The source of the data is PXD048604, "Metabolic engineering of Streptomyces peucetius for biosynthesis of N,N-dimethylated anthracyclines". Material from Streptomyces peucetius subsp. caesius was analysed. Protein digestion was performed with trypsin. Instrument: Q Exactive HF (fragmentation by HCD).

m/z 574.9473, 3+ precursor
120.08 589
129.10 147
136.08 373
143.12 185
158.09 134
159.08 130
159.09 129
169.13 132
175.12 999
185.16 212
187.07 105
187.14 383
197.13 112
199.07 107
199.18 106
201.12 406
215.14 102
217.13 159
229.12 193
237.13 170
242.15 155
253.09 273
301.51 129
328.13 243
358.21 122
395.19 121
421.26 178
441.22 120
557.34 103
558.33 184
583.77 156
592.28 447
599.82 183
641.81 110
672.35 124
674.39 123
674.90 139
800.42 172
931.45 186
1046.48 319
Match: C(pyrocam)ALLVHDMQNHFVR [70%]; else anything else [30%]
Precursor neutral mass: 1721.820 Da
Explained peaks:
175.12 → y1
421.26 → y3
672.35 → y5
800.42 → y6
931.45 → y7
1046.48 → y8
592.28 → y9(2+)
641.81 → y10(2+)
328.13 → b3
441.22 → b4
158.09 → y1-17
583.77 → y9-17(2+)
237.13 → int(VH)
253.09 → int(HD)
120.08 → imm F